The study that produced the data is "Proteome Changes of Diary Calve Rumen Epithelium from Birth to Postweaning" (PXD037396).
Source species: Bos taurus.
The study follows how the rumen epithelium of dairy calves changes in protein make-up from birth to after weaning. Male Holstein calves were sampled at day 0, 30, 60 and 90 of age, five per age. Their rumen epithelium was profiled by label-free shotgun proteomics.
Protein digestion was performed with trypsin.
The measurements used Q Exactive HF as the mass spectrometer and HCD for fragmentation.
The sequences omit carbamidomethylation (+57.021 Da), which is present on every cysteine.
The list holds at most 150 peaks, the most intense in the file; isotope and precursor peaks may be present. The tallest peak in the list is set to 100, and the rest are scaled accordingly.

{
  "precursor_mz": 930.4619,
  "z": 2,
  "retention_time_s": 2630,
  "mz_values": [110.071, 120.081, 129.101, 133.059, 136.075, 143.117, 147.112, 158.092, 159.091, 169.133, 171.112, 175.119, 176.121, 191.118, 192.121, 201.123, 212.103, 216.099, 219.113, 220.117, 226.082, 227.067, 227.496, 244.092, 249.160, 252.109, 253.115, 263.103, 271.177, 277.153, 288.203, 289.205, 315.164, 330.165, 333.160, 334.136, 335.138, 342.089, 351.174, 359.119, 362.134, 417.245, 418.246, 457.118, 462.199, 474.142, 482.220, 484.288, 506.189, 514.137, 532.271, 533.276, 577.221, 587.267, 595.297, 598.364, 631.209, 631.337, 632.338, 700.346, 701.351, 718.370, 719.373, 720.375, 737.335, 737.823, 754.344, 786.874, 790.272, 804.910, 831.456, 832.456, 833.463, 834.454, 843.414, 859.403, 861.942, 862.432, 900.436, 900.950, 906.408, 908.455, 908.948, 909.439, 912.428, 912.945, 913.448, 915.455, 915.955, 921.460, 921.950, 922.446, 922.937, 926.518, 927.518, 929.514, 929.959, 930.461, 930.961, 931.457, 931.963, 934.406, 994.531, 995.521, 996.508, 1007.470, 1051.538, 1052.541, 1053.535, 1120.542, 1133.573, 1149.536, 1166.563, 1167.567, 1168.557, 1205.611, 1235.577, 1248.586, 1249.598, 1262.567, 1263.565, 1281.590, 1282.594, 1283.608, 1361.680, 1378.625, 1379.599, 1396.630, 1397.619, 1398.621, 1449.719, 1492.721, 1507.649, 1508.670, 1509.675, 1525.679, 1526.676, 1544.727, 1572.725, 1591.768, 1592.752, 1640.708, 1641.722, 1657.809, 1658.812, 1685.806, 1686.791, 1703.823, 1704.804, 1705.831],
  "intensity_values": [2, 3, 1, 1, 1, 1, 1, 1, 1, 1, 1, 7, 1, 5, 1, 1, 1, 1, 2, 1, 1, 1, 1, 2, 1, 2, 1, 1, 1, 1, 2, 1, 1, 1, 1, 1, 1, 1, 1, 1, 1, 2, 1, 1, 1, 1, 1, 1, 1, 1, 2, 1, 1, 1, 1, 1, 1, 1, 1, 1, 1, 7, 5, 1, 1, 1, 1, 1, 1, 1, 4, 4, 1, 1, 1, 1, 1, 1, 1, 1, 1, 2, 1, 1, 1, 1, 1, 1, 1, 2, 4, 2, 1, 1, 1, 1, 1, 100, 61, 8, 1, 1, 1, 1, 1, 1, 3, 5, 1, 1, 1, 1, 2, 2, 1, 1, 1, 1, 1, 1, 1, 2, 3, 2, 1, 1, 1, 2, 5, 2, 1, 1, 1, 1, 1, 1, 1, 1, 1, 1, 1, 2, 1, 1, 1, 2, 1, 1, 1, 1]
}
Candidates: {"HNVMISTEWAAPNVLR, carrying a sodium ion in place of a proton (+21.982 Da) at an undetermined site": "highly likely, 90%"}
Protein match: Methanethiol oxidase (SELENBP1, Q2KJ32) | Organism: Bos taurus | Measured neutral mass: 1858.909 Da
What each peak is: 110.071 (imm. H); 158.092 (y1-NH3); 159.091 (imm. W); 175.119 (y1); 176.121 (y1 isotope); 252.109 (b2); 253.115 (b2 isotope); 271.177 (y2-NH3); 288.203 (y2); 289.205 (y2 isotope); 333.160 (b3-H2O); 351.174 (b3); 482.220 (b4); 484.288 (y4-NH3); 587.267 (b10-H2O 2+); 595.297 (b5); 598.364 (y5); 737.335 (b13 2+); 786.874 (b14 2+); 804.910 (y14 2+); 843.414 (b15 2+); 861.942 (y15 2+); 906.408 (a8); 921.460 (parent-H2O 2+); 921.950 (parent-NH3 2+); 922.446 (parent-NH3 2+ isotope); 926.518 (y8); 927.518 (y8 isotope); 930.461 (parent 2+); 930.961 (parent 2+ isotope); 931.457 (parent 2+ 2nd isotope); 931.963 (parent 2+ 3rd isotope); 934.406 (b8); 1248.586 (y11-NH3); 1249.598 (y11-NH3 isotope); 1262.567 (b11); 1263.565 (b11 isotope); 1361.680 (y12-NH3); 1492.721 (y13-NH3); 1544.727 (a14); 1572.725 (b14); 1591.768 (y14-NH3); 1657.809 (a15); 1658.812 (a15 isotope); 1685.806 (b15); 1705.831 (y15-NH3)